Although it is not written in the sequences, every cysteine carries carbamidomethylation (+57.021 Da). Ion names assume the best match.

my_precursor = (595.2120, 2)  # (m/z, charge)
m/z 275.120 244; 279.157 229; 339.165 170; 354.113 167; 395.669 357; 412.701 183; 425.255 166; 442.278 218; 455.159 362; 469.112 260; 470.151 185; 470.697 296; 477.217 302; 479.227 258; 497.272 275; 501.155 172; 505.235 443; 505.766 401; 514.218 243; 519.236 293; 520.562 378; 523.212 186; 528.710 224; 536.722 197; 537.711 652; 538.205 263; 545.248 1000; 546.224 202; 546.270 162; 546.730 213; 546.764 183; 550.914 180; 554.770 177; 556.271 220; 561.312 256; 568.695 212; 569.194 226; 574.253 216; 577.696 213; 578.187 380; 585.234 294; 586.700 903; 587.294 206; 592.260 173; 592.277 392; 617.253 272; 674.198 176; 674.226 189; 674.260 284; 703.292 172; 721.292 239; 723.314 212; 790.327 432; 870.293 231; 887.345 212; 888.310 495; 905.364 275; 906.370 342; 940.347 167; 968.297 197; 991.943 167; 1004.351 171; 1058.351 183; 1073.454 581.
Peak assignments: 505.24 y4, 592.26 y5 +S, 888.31 y7 +S[+79.9663]E, 469.11 b3 +WDS[+79.9663], 574.25 y5-18, 703.29 y6-18, 790.33 y7-98, 870.29 y7-18, 395.67 y7-98^2, 905.36 y8-98, 546.22 p-98^2, 586.70 p-17^2, 546.73 p-98^2 iso1
Best hit: WDS[+79.9663]ESNSER
Assignment confidence: toss-up, 60%
Lower-ranked matches: WDSES[+79.9663]NSER [toss-up, 40%]
The fragments leave the site open.
Taxon: Homo sapiens | Observed mass: 1188.409 Da

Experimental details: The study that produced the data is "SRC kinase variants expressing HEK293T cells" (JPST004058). Species: Homo sapiens. Recorded for this sample: strain: HEK293T; material: cell lysate; extract: TiO2 phosphopeptide enrichment. Digestion protease: trypsin.